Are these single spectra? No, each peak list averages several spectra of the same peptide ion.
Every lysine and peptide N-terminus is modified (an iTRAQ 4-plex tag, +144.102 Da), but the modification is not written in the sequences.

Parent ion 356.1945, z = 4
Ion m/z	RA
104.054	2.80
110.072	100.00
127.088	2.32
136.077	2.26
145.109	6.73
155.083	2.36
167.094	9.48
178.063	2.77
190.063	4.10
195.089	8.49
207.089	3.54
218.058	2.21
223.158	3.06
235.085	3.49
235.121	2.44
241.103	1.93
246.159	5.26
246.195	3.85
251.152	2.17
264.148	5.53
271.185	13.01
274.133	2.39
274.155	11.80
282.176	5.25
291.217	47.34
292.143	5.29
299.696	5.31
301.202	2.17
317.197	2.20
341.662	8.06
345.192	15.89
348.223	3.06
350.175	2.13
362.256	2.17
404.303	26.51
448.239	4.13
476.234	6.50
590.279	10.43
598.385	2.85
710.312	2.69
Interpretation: EAMNHPGHLK
Certainty: 0.99
Alternatives: nothing close
Chemical formula: C56[13C]6H100N18[15N]2O16S | Theoretical neutral mass: 1420.7489 Da | Explained intensity: 85% | Backbone bonds with an ion: 9 of 9 | Residues whose order the peaks leave open: none
Peaks accounted for: 104.054 immonium M, 110.072 immonium H, 127.088 internal-PG-28, 145.109 tag ion, 155.083 internal-PG, 167.094 internal-GH-28, 195.089 internal-GH, 223.158 internal-HL-28, 235.121 internal-HP, 246.159 a1, 251.152 internal-HL, 271.185 y3^2, 274.155 b1, 291.217 y1, 292.143 internal-HPG, 299.696 y4^2, 317.197 a2, 345.192 b2, 348.223 y5^2, 404.303 y2, 448.239 a3, 476.234 b3, 590.279 b4, 598.385 y4, 710.312 b5-17

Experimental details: In terms of species, the sample is from Plasmodium falciparum. Fragmentation technique: HCD.